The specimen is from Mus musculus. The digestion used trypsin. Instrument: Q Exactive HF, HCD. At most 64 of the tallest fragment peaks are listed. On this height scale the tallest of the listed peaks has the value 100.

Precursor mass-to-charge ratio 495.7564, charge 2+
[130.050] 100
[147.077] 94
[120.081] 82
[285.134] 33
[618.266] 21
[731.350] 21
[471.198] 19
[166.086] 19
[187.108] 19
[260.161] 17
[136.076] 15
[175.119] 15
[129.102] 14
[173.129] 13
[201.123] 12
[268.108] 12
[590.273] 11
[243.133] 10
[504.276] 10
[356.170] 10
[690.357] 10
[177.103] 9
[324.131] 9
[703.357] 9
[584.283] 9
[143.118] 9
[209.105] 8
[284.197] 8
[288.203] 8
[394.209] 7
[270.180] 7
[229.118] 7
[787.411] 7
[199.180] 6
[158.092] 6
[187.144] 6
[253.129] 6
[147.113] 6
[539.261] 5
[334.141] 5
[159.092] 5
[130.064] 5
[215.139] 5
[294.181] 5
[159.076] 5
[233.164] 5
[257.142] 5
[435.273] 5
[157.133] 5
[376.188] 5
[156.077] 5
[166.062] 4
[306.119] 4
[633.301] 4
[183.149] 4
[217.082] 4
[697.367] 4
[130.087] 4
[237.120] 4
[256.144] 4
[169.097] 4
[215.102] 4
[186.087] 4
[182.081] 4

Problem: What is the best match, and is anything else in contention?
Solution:
1) FHADFLLQ (confidence 0.99)

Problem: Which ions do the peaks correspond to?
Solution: 120.081 -> imm(F), 130.050 -> y1-17, 147.077 -> y1, 209.105 -> int. HA, 243.133 -> y2-17, 257.142 -> a2, 260.161 -> y2, 285.134 -> b2, 324.131 -> int. HAD, 334.141 -> int. ADF, 356.170 -> b3, 376.188 -> int. DFL, 471.198 -> b4, 590.273 -> a5, 618.266 -> b5, 703.357 -> a6, 731.350 -> b6

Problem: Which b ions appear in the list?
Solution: b2, b3, b4, b5 and b6.